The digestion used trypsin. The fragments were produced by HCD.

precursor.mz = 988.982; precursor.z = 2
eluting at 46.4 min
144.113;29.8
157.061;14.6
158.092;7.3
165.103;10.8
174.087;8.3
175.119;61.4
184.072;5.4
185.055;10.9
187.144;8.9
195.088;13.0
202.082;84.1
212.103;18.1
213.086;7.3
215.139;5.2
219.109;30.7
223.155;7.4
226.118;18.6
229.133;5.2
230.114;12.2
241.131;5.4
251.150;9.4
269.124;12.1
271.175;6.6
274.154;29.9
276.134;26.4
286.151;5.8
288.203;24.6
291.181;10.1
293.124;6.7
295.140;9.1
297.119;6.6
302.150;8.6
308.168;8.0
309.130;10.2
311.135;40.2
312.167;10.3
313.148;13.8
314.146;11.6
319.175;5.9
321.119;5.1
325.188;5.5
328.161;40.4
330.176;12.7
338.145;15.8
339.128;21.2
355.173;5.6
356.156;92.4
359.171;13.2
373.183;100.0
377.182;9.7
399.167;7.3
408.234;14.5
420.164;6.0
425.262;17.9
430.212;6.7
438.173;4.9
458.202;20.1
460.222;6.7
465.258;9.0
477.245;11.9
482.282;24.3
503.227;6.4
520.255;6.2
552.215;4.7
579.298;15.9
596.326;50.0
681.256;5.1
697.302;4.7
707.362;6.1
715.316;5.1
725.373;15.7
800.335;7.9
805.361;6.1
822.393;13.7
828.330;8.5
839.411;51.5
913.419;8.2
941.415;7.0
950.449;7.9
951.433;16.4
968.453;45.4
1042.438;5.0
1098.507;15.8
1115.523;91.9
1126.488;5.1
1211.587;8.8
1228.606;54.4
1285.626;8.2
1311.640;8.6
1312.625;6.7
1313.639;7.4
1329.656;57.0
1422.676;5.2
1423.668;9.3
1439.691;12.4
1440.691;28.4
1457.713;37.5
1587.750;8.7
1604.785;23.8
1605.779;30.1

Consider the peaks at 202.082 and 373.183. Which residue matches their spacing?
Between the peaks lies a gap of 171.101, matching lysine (K) with carbamylation, for which the residue mass is 171.101.

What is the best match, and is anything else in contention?
  SNK[+43.0058]FQTLFENENGHIR - 0.90

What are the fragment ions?
y1-NH3 (158.092), a2 (174.087), y1 (175.119), b2-H2O (184.072), b2-NH3 (185.055), internal TL-CO (187.144), internal GH (195.088), b2 (202.082), internal QT-H2O (212.103), internal TL (215.139), internal HI-CO (223.155), internal QT (230.114), internal HI (251.150), y2-NH3 (271.175), internal FQ (276.134), internal NK[+43.0058] (286.151), y2 (288.203), internal K[+43.0058]F-CO (291.181), internal NGH (309.130), internal K[+43.0058]F (319.175), b3-H2O (355.173), b3-NH3 (356.156), internal FQT-H2O (359.171), b3 (373.183), internal FQT (377.182), y3-NH3 (408.234), y3 (425.262), internal ENGH (438.173), y4-NH3 (465.258), y4 (482.282), b4-NH3 (503.227), b4 (520.255), y5-NH3 (579.298), y5 (596.326), y6-H2O (707.362), y6 (725.373), y7-NH3 (822.393), y7 (839.411), y8-H2O (950.449), y8-NH3 (951.433), y8 (968.453), y9 (1115.523), y10-NH3 (1211.587), y10 (1228.606), y11-H2O (1311.640), y11-NH3 (1312.625), y11-NH3 iso1 (1313.639), y11 (1329.656), y12-H2O (1439.691), y12-NH3 (1440.691), y12 (1457.713), y13-NH3 (1587.750), y13 (1604.785), y13 iso1 (1605.779)

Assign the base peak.
At m/z 373.183 the ion is b3, which denotes the first 3 residues (SNK), charge 1+.

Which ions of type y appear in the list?
y1, y2, y3, y4, y5, y6, y7, y8, y9, y10, y11, y12 and y13.

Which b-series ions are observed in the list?
b2, b3 and b4.